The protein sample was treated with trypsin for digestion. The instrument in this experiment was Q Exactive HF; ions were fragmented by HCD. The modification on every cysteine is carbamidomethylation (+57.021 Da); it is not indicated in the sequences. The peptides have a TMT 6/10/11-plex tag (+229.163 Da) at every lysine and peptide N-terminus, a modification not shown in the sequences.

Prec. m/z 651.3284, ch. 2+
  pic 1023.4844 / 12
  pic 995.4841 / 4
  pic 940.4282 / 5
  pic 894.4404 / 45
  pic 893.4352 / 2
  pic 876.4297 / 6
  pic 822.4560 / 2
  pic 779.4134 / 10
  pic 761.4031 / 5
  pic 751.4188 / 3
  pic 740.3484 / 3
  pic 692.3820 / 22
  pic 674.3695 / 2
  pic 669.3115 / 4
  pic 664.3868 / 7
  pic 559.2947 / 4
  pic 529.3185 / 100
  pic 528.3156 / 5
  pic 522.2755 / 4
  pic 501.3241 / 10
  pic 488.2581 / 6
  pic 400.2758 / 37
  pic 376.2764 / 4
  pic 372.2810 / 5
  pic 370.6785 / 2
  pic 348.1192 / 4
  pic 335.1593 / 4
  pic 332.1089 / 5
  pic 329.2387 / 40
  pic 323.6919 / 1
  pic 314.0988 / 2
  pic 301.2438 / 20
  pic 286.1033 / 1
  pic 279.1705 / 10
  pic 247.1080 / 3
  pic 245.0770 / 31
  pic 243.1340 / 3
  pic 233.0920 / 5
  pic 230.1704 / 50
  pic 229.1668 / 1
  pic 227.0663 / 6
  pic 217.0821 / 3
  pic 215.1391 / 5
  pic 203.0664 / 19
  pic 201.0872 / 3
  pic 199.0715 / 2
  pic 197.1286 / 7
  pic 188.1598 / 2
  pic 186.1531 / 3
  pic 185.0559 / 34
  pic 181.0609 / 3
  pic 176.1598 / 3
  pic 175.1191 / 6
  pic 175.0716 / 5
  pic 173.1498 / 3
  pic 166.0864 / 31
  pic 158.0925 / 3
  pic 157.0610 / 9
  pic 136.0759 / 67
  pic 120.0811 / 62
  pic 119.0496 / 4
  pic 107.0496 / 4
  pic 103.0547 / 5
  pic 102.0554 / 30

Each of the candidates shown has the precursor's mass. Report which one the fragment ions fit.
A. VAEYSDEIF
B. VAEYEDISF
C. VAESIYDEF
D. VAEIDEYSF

The answer is VAEYSDEIF, option A. A count of matched b and y ions gives 9 for A, 5 for B, 4 for C and 4 for D.

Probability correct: 99%
Marked peaks:
ion	m/z
Imm-E	102.0554
Imm-F	120.0811
Imm-Y	136.0759
y(1)	166.0864
internal SD-CO	175.0716
internal SD-H2O	185.0559
internal AE	201.0872
internal SD	203.0664
internal EI-CO	215.1391
internal DE-CO	217.0821
internal DE-H2O	227.0663
whole tag	230.1704
internal EI	243.1340
internal DE	245.0770
y(2)	279.1705
a(1)	301.2438
internal SDE-H2O	314.0988
b(1)	329.2387
internal SDE	332.1089
a(2)	372.2810
b(2)	400.2758
a(3)	501.3241
b(3)	529.3185
a(4)	664.3868
b(4)-H2O	674.3695
b(4)	692.3820
a(5)	751.4188
b(5)-H2O	761.4031
b(5)	779.4134
b(6)-H2O	876.4297
b(6)	894.4404
a(7)	995.4841
b(7)	1023.4844